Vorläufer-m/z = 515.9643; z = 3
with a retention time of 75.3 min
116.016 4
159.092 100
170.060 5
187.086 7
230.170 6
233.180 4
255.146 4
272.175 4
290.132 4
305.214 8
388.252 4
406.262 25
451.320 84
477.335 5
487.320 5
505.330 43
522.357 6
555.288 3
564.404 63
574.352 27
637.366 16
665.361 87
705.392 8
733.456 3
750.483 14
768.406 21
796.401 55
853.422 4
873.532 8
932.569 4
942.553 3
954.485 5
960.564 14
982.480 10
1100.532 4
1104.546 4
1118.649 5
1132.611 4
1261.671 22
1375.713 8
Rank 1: (+304.21)-TVC(+57.02)MWLK(+304.21) (prob. 99%)
PTMs: a TMTpro tag on the N-terminus, carbamidomethylation on C3 and a TMTpro tag on K7
Precursor mass error: +0.4 ppm
Cleavages seen: 6 of 6
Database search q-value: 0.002
From protein: Neuronal pentraxin-1 (Nptx1, P47971)
Cleavage: one end was not made by the enzyme
Residues the ladder does not order: none
Labelled peaks:
- immonium W, 159.092
- b_3, 665.361
- y_1, 451.320
- y_2, 564.404
- b_4, 796.401
- b_2, 505.330
- b_1, 406.262
- a_4, 768.406
- a_3, 637.366
- y_3, 750.483
- b_5, 982.480
- whole tag, 305.214
- a_5, 954.485
- b_2-H2O, 487.320
- a_2, 477.335
- y_3-NH3, 733.456

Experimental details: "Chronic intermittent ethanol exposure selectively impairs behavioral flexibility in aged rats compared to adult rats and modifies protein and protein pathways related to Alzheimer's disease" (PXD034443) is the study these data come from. Species sampled: Rattus norvegicus. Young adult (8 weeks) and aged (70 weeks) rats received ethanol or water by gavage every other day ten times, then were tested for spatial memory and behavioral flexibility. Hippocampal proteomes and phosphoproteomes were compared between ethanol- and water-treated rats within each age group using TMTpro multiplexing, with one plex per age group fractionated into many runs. Sample conditions: material: hippocampus; time: aged (70 weeks old at start); tmt mix: ethanol gavage and water gavage rats; fraction: 21. Digested with trypsin. The instrument used was Q Exactive HF.